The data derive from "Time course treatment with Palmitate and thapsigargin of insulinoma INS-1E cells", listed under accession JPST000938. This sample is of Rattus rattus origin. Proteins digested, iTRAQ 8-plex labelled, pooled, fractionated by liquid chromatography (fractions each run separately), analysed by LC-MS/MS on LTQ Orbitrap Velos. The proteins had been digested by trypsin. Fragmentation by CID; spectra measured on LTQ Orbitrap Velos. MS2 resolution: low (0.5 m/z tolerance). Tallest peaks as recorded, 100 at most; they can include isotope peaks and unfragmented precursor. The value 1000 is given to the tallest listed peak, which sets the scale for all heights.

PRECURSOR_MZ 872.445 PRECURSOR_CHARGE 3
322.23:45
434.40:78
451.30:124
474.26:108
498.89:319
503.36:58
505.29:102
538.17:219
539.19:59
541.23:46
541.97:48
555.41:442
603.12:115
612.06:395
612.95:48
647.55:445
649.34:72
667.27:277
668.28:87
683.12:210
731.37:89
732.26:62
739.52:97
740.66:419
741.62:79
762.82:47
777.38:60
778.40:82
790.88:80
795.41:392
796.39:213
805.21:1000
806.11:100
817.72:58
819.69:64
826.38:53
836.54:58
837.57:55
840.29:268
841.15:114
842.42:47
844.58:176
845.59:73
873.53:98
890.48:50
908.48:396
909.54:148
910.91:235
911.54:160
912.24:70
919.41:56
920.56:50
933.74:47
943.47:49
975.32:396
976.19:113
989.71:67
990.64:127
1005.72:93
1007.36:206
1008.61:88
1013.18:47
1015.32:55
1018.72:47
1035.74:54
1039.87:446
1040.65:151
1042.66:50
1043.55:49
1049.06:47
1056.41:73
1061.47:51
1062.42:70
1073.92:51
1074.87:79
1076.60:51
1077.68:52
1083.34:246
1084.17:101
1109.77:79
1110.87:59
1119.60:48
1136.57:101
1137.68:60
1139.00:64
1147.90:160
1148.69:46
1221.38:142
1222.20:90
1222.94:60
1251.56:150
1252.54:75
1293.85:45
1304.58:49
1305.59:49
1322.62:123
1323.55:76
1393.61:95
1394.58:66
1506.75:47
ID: [iTRAQ8plex]-SLPHQEILAADEVLQESEM[Oxidation]R, 99%
Modified residues: an iTRAQ 8-plex tag on the N-terminus and oxidation on M19
Molecular formula: C104[13C]7H183N30[15N]O39S
Explained intensity: 67%
Cleavages seen: 16 of 19
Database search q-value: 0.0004
Measured neutral mass: 2614.313 Da
Stretches of unproven order: S1-L2, P3-H4, Q5-E6
Fragment matches: y_2 (322.23); y_3 (451.30); y_4 (538.17); y_5 (667.27); y_6 (795.41); y_7 (908.48); y_9 (1136.57); y_10 (1251.56); y_11 (1322.62); y_12 (1393.61); y_13 (1506.75); b_2 (505.29); b_4 (739.52); b_6++ (498.89); b_7 (1109.77); b_7++ (555.41); b_8++ (612.06); b_9 (1293.85); b_9++ (647.55); b_10++ (683.12); b_11++ (740.66); b_12++ (805.21); b_14++ (910.91); b_15++ (975.32); b_16++ (1039.87); b_17++ (1083.34); b_18++ (1147.90); b_19++ (1221.38); y_5-H2O (649.34); y_6-H2O (777.38); y_6-NH3 (778.40); y_7-H2O (890.48); b_11-H2O++ (731.37); y_8 or y_17++ (1007.36); y_4 M+1 (539.19); y_5 M+1 (668.28); y_6 M+1 (796.39); y_7 M+1 (909.54); b_7 M+1 (1110.87); y_9 M+1 (1137.68); y_10 M+1 (1252.54); y_11 M+1 (1323.55); y_12 M+1 (1394.58)